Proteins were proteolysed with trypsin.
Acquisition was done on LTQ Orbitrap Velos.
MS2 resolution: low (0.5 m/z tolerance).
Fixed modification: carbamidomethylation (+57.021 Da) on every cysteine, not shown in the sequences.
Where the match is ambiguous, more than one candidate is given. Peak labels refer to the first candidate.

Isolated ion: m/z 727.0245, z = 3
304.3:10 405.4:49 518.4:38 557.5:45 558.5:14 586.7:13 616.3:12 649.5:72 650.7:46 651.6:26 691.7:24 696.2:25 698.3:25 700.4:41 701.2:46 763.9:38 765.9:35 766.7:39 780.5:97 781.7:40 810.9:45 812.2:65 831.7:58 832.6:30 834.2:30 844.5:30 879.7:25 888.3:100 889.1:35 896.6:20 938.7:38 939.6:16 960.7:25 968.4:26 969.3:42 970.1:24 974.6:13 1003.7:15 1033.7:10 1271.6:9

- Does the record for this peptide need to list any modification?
  No, nothing to report.

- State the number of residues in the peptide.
  Its length is 18 residues.

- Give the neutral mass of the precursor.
  2178.052 Da, which is the difference m/z − 1.00728 multiplied by 3.

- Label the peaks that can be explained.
  304.3 y(2)+; 405.4 y(3)+; 518.4 y(4)+; 649.5 y(5)+; 780.5 y(6)+; 879.7 y(7)+; 698.3 y(11)++; 812.2 y(13)++; 557.5 b(5)+; 586.7 b(10)++; 700.4 b(12)++; 765.9 b(13)++; 831.7 b(14)++; 888.3 b(15)++; 938.7 b(16)++; 960.7 y(16)-H2O++; 896.6 b(8)-NH3+; 691.7 b(12)-H2O++; 558.5 b(5)+ 13C; 781.7 y(6)+ 13C

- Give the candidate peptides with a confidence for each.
  1. KLPAFPMQEEEVMMLTER: high

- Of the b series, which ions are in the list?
  b5, b10, b12, b13, b14, b15 and b16.

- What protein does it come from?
  Probable ATP-dependent RNA helicase DDX47 (DDX47, Q5ZLB0), residues 386 to 403.

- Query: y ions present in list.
  y2, y3, y4, y5, y6, y7, y11 and y13.

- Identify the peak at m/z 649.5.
  The peak at m/z 649.5 is assigned to y(5)+, which represents the last 5 residues (MLTER), charge 1+.